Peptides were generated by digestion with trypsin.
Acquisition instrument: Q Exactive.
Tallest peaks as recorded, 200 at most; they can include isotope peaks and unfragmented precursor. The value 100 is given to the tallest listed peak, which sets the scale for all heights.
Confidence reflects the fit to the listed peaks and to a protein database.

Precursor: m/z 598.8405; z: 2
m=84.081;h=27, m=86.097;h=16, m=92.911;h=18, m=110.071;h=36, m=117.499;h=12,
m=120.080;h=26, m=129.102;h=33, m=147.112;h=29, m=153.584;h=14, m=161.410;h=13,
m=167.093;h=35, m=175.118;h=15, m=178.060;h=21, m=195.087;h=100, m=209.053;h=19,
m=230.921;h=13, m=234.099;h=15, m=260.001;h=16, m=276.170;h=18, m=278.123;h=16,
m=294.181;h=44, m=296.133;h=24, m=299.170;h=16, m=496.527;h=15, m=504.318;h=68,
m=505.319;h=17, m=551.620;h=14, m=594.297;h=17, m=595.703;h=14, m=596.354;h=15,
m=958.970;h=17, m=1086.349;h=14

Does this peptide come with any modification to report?
Modifications to report: none.

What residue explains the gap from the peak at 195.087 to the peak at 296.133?
Gap: 101.046 | Match: threonine (T) | Residue mass: 101.048

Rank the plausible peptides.
GHTVQAVPIFK
Confidence: very strong

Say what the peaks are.
84.081,imm K-NH3
86.097,imm L/I
110.071,imm H
120.080,imm F
129.102,y1-H2O
147.112,y1
167.093,a2
195.087,b2
276.170,y2-H2O
278.123,b3-H2O
294.181,y2
296.133,b3
299.170,internal VQA
504.318,y4
505.319,y4 13C
594.297,b6

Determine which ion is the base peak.
Assignment for m/z 195.087: b2, i.e. the first 2 residues (GH), charge 1+.